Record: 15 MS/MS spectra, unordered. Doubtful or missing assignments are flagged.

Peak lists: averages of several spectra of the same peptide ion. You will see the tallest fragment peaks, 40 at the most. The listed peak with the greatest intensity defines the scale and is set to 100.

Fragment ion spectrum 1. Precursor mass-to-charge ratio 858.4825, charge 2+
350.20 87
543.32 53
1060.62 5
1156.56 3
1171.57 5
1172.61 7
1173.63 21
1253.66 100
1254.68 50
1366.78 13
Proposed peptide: LVHIPEEELLPGLEK
Conf.: fairly confident, 90%
Chemical formula: C79H130N18O24
Bonds covered: 5 of 14
Order not shown by the fragments: L1-H3, E6-L9, P11-K15
Ion assignments:
350.20 87 b3
543.32 53 y5
1060.62 5 b9
1156.56 3 y10
1171.57 5 none
1172.61 7 none
1173.63 21 b10
1253.66 100 y11
1254.68 50 y11 13C
1366.78 13 y12

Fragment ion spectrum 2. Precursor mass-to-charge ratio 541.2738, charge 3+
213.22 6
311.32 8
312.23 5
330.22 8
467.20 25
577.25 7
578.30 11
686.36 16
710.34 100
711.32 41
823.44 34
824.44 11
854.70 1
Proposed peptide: EQVITDILDQYER
Conf.: fairly confident, 90%
Chemical formula: C70H112N18O26
Bonds covered: 4 of 12
Order not shown by the fragments: E1-D6, D9-Q10, Y11-R13
Ion assignments:
213.22 6 none
311.32 8 none
312.23 5 none
330.22 8 none
467.20 25 y3
577.25 7 none
578.30 11 b10 2+ or y4-NH3
686.36 16 b6
710.34 100 y5
711.32 41 y5 13C
823.44 34 y6
824.44 11 y6 13C
854.70 1 none

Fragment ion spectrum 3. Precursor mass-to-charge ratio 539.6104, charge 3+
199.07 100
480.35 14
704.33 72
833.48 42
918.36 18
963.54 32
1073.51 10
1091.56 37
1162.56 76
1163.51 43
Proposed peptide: EVLIAEEEHSAYVK
Conf.: fairly confident, 90%
Chemical formula: C72H113N17O25
Bonds covered: 5 of 13
Order not shown by the fragments: E1-I4, H9-S10, A11-K14
Ion assignments:
199.07 100 none
480.35 14 y4
704.33 72 y6
833.48 42 y7
918.36 18 none
963.54 32 none
1073.51 10 y9-H2O
1091.56 37 y9
1162.56 76 y10
1163.51 43 y10 13C

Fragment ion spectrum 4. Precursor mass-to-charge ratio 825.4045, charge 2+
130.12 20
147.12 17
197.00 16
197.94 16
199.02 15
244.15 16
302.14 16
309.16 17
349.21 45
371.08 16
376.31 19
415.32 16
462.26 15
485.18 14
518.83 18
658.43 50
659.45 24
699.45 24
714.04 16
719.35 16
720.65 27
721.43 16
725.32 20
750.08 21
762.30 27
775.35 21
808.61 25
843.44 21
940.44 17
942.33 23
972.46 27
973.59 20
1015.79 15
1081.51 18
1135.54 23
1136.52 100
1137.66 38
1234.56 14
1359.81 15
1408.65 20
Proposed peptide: GSVN(deam)GVYEGQPVISDK
Conf.: confident, 99%
Chemical formula: C71H112N18O27
Bonds covered: 9 of 15
Order not shown by the fragments: G1-V3, N4-G5, G9-Q10, P11-V12, S14-D15
Ion assignments:
130.12 20 y1-NH3
147.12 17 y1
197.00 16 none
197.94 16 none
199.02 15 none
244.15 16 b3
302.14 16 none
309.16 17 none
349.21 45 y3
371.08 16 none
376.31 19 none
415.32 16 none
462.26 15 y4
485.18 14 none
518.83 18 none
658.43 50 y6
659.45 24 y6 13C
699.45 24 none
714.04 16 none
719.35 16 none
720.65 27 none
721.43 16 none
725.32 20 none
750.08 21 none
762.30 27 none
775.35 21 none
808.61 25 none
843.44 21 y8
940.44 17 none
942.33 23 none
972.46 27 y9
973.59 20 y9 13C
1015.79 15 none
1081.51 18 none
1135.54 23 y10
1136.52 100 none
1137.66 38 none
1234.56 14 y11
1359.81 15 none
1408.65 20 none

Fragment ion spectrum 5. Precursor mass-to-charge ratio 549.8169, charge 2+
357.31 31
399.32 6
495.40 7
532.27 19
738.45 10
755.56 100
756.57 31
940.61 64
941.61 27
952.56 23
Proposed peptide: ASGQEIRPLK
Conf.: fairly confident, 90%
Chemical formula: C47H83N15O15
Bonds covered: 4 of 9
Order not shown by the fragments: A1-S2, G3-Q4, E5-R7, P8-L9
Ion assignments:
357.31 31 y3
399.32 6 none
495.40 7 y4-H2O
532.27 19 none
738.45 10 y6-NH3
755.56 100 y6
756.57 31 y6 13C
940.61 64 y8
941.61 27 y8 13C
952.56 23 b9

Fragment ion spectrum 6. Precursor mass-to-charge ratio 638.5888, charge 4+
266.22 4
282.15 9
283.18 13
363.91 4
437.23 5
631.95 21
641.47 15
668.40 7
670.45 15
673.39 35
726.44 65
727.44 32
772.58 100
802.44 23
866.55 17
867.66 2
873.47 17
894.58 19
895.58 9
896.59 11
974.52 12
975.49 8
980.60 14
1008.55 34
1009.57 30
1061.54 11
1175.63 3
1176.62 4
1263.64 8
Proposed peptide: IRTQGLGPANPIASNSTAEGKAQNR
Conf.: fairly confident, 90%
Chemical formula: C105H179N37O37
Bonds covered: 10 of 24
Order not shown by the fragments: I1-G7, P8-A9, P11-A13, G20-R25
Ion assignments:
266.22 4 none
282.15 9 none
283.18 13 none
363.91 4 b7 2+
437.23 5 y8 2+
631.95 21 y12 2+
641.47 15 a6
668.40 7 none
670.45 15 none
673.39 35 y6
726.44 65 b7
727.44 32 b7 13C
772.58 100 y15 2+
802.44 23 y7
866.55 17 a9 or b18-H2O 2+
867.66 2 none
873.47 17 y8
894.58 19 b9
895.58 9 b9 13C
896.59 11 none
974.52 12 y9
975.49 8 y9 13C
980.60 14 a10
1008.55 34 b10
1009.57 30 none
1061.54 11 y10
1175.63 3 y11
1176.62 4 none
1263.64 8 none

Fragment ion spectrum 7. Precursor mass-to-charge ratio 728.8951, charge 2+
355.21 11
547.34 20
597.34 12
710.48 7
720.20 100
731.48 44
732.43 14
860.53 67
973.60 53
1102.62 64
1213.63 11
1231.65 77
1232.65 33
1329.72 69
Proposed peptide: KPEEIEALMVAAR
Conf.: confident, 99%
Chemical formula: C63H109N17O20S
Bonds covered: 6 of 12
Order not shown by the fragments: K1-P2, A7-L8, M9-R13
Ion assignments:
355.21 11 b3
547.34 20 y5
597.34 12 b5
710.48 7 none
720.20 100 precursor-H2O 2+
731.48 44 y7
732.43 14 y7 13C
860.53 67 y8
973.60 53 y9
1102.62 64 y10
1213.63 11 y11-H2O
1231.65 77 y11
1232.65 33 y11 13C
1329.72 69 none

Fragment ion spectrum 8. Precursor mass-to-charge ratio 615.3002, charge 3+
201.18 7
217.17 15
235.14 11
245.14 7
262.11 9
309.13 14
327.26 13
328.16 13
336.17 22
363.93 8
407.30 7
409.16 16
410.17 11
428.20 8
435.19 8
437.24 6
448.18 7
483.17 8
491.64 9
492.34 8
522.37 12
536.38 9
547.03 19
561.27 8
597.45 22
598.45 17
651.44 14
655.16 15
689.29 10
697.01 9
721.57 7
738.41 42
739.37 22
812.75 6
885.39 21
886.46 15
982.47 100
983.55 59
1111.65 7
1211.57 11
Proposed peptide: GDYVTPTQPFSELSFR
Conf.: confident, 99%
Chemical formula: C84H122N20O27
Bonds covered: 10 of 15
Order not shown by the fragments: G1-Y3, T7-Q8, S14-R16
Ion assignments:
201.18 7 none
217.17 15 none
235.14 11 none
245.14 7 none
262.11 9 none
309.13 14 none
327.26 13 none
328.16 13 none
336.17 22 b3
363.93 8 none
407.30 7 a4
409.16 16 y3
410.17 11 none
428.20 8 none
435.19 8 b4
437.24 6 none
448.18 7 none
483.17 8 none
491.64 9 y8 2+
492.34 8 none
522.37 12 y4
536.38 9 b5
547.03 19 y9-H2O 2+
561.27 8 none
597.45 22 b11 2+ or y10-H2O 2+
598.45 17 none
651.44 14 y5
655.16 15 y11 2+
689.29 10 none
697.01 9 none
721.57 7 y6-NH3
738.41 42 y6
739.37 22 y6 13C
812.75 6 none
885.39 21 y7
886.46 15 y7 13C
982.47 100 y8
983.55 59 y8 13C
1111.65 7 none
1211.57 11 y10

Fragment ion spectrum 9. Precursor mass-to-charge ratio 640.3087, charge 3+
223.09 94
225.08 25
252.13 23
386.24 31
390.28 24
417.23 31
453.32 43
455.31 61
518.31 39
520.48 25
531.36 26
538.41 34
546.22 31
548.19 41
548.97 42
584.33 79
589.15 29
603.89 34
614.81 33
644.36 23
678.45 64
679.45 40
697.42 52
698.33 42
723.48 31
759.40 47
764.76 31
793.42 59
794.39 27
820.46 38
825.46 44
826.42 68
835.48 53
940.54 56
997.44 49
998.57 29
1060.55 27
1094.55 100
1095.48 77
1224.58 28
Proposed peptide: MSHVELQPGFDFQQAGK
Conf.: confident, 99%
Chemical formula: C85H127N23O26S
Bonds covered: 9 of 16
Order not shown by the fragments: M1-V4, Q13-K17
Ion assignments:
223.09 94 none
225.08 25 none
252.13 23 none
386.24 31 none
390.28 24 none
417.23 31 none
453.32 43 none
455.31 61 b4
518.31 39 none
520.48 25 none
531.36 26 y5
538.41 34 none
546.22 31 none
548.19 41 y10 2+
548.97 42 none
584.33 79 b5
589.15 29 none
603.89 34 none
614.81 33 none
644.36 23 none
678.45 64 y6
679.45 40 none
697.42 52 b6
698.33 42 none
723.48 31 none
759.40 47 none
764.76 31 none
793.42 59 y7
794.39 27 y7 13C
820.46 38 none
825.46 44 b7
826.42 68 none
835.48 53 none
940.54 56 y8
997.44 49 y9
998.57 29 y9 13C
1060.55 27 none
1094.55 100 y10
1095.48 77 y10 13C
1224.58 28 b11-NH3

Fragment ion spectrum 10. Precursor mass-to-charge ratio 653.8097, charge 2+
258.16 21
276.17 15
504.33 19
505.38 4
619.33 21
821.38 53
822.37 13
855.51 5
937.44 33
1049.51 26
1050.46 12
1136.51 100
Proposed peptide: AVSLDSDDVETR
Conf.: confident, 99%
Chemical formula: C52H87N15O24
Bonds covered: 6 of 11
Order not shown by the fragments: A1-V2, L4-D5, S6-D7, V9-E10, T11-R12
Ion assignments:
258.16 21 b3
276.17 15 y2
504.33 19 y4
505.38 4 y4 13C
619.33 21 y5
821.38 53 y7
822.37 13 y7 13C
855.51 5 none
937.44 33 none
1049.51 26 y9
1050.46 12 y9 13C
1136.51 100 y10

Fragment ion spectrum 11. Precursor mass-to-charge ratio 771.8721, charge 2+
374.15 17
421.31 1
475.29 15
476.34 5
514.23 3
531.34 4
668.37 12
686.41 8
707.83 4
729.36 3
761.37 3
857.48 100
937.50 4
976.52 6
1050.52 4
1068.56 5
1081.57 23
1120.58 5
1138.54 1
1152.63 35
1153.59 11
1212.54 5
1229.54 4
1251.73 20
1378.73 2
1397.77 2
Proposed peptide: QYVASHPGEVC(cam)PAK
Conf.: fairly confident, 90%
Chemical formula: C67H103N19O21S
Bonds covered: 6 of 13
Order not shown by the fragments: S5-H6, P7-V10, C11-K14
Ion assignments:
374.15 17 b3-NH3
421.31 1 none
475.29 15 y4
476.34 5 y4 13C
514.23 3 none
531.34 4 b5-H2O
668.37 12 b6-H2O
686.41 8 b6
707.83 4 y13 2+
729.36 3 none
761.37 3 none
857.48 100 y8
937.50 4 none
976.52 6 y9-H2O
1050.52 4 b10-H2O
1068.56 5 b10
1081.57 23 y10
1120.58 5 none
1138.54 1 none
1152.63 35 y11
1153.59 11 y11 13C
1212.54 5 none
1229.54 4 none
1251.73 20 y12
1378.73 2 b13-H2O
1397.77 2 y13-NH3

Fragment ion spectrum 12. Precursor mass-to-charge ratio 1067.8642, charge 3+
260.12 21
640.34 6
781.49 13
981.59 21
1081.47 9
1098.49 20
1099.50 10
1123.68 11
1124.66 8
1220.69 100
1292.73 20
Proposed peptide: MQQPAQSNAAAPATVPSMEAPAAAEISGHIVR
Conf.: tentative, 60%
Ion assignments:
260.12 21 b2
640.34 6 none
781.49 13 y7
981.59 21 y9
1081.47 9 b11-NH3
1098.49 20 b11
1099.50 10 b11 13C
1123.68 11 y11
1124.66 8 y11 13C
1220.69 100 y12
1292.73 20 none

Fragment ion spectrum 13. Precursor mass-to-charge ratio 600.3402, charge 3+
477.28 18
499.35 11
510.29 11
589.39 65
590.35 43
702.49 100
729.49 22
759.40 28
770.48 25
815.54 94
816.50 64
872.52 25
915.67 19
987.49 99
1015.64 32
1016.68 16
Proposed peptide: LAEYIAQQLNVVVNPK
Conf.: tentative, 60%
Ion assignments:
477.28 18 b4
499.35 11 none
510.29 11 none
589.39 65 none
590.35 43 none
702.49 100 none
729.49 22 none
759.40 28 none
770.48 25 none
815.54 94 none
816.50 64 none
872.52 25 none
915.67 19 none
987.49 99 none
1015.64 32 none
1016.68 16 none

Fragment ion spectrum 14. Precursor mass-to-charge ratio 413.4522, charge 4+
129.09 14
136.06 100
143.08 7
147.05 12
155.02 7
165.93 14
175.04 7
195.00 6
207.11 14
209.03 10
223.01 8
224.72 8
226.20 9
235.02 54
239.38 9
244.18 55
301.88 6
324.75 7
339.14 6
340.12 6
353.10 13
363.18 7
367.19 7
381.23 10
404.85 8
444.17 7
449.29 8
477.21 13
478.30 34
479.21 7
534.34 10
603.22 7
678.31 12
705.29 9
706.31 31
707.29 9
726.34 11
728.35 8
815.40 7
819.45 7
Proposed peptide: QEVHGN(deam)GLSSYPHPK
Conf.: confident, 99%
Chemical formula: C72H107N21O24
Bonds covered: 6 of 14
Order not shown by the fragments: Q1-L8, S10-Y11
Ion assignments:
129.09 14 y1-H2O
136.06 100 imm. Y
143.08 7 none
147.05 12 y1
155.02 7 none
165.93 14 none
175.04 7 none
195.00 6 none
207.11 14 none
209.03 10 none
223.01 8 none
224.72 8 none
226.20 9 y2-H2O
235.02 54 none
239.38 9 none
244.18 55 y2
301.88 6 none
324.75 7 none
339.14 6 b3-H2O
340.12 6 none
353.10 13 b7-H2O 2+
363.18 7 y3-H2O
367.19 7 none
381.23 10 y3
404.85 8 none
444.17 7 none
449.29 8 none
477.21 13 b4-NH3
478.30 34 y4
479.21 7 y4 13C
534.34 10 none
603.22 7 none
678.31 12 none
705.29 9 b7-H2O
706.31 31 none
707.29 9 none
726.34 11 none
728.35 8 y6
815.40 7 y7
819.45 7 b8-NH3

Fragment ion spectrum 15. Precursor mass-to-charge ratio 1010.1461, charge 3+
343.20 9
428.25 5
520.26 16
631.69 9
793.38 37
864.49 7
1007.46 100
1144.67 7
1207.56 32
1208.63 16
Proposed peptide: GTSVFSGQVGELVASELC(cam)TVVDDGTMVDR
Conf.: tentative, 60%
Ion assignments:
343.20 9 none
428.25 5 none
520.26 16 y4
631.69 9 b13 2+
793.38 37 y7
864.49 7 none
1007.46 100 y9
1144.67 7 b12-H2O
1207.56 32 y11
1208.63 16 y11 13C

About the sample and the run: The sample is from Escherichia coli. Fragmentation was done with HCD. The fragment scans are low resolution (about ±0.5 m/z).